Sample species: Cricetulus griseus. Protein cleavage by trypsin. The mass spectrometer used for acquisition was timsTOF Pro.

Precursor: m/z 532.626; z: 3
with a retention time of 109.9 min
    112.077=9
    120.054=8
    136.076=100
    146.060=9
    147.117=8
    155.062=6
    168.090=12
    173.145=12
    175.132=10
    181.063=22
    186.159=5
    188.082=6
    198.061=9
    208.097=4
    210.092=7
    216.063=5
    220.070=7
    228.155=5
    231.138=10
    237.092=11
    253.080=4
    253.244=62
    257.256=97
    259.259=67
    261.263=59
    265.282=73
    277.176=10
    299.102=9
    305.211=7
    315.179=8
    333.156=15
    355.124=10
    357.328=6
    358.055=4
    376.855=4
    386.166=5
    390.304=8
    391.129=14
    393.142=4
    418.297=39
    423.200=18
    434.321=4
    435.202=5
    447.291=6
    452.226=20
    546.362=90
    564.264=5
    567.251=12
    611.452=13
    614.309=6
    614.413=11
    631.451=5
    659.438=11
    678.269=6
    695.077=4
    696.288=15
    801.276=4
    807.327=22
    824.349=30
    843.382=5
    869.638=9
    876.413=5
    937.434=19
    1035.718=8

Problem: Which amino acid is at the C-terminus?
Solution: Arginine, symbol R.

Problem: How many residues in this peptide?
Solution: The peptide is 10 residues long.

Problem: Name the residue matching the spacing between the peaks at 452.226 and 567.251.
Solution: They sit 115.025 apart, and that matches aspartate (D) (residue mass 115.027).

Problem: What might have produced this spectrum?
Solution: (tmtpro)-LQLLQEDYNR
Conf.: 0.99

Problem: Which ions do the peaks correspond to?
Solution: 136.076: immonium Y; 305.211: cleaved tag; 390.304: a1+; 393.142: int DYN; 418.297: b1+; 435.202: y3-NH3+; 452.226: y3+; 567.251: y4+; 631.451: a3+; 659.438: b3+; 696.288: y5+; 807.327: y6-NH3+; 824.349: y6+; 937.434: y7+

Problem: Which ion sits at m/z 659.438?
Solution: m/z 659.438 is identified as b3+, representing the first 3 residues (LQL), charge 1+.